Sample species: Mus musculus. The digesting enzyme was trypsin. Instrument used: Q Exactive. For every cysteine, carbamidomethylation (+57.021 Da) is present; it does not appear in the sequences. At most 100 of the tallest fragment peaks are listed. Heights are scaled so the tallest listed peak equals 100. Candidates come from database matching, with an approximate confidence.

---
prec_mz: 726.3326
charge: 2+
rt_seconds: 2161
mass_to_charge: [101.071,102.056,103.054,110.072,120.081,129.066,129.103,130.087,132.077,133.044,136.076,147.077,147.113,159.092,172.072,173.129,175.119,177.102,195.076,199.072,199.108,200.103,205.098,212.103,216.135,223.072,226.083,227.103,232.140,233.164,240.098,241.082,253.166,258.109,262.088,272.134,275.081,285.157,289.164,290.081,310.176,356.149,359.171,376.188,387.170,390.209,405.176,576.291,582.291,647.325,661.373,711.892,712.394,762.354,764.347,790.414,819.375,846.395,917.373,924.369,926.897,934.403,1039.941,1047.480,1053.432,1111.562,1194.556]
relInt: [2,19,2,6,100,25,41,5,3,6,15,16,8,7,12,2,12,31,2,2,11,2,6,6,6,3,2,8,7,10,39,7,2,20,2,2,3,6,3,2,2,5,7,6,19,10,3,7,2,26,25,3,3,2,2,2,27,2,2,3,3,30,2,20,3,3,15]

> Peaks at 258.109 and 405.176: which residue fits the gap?
The distance between the peaks is 147.067, which fits the residue mass of phenylalanine (F), 147.068.

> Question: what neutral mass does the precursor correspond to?
1450.651 Da, which is the difference m/z − 1.00728 multiplied by 2.

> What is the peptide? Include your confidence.
EQFLDGDAWTNR, confident, 99%

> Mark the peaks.
101.071 = Imm-Q | 102.056 = a1 | 120.081 = Imm-F | 159.092 = Imm-W | 175.119 = y1 | 240.098 = b2-H2O | 241.082 = b2-NH3 | 258.109 = b2 | 272.134 = y2-NH3 | 289.164 = y2 | 359.171 = int(AWT) | 376.188 = int(FLD) | 387.170 = b3-H2O | 390.209 = y3 | 405.176 = b3 | 576.291 = y4 | 647.325 = y5 | 762.354 = y6 | 819.375 = y7 | 917.373 = y8-NH3 | 934.403 = y8 | 1047.480 = y9 | 1194.556 = y10

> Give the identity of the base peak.
For m/z 120.081, the assignment is Imm-F: the immonium ion of phenylalanine.

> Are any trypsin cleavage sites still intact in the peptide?
Missed cleavages: none.

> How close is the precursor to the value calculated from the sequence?
The mass error is +2.0 ppm, as the calculated m/z is 726.3311.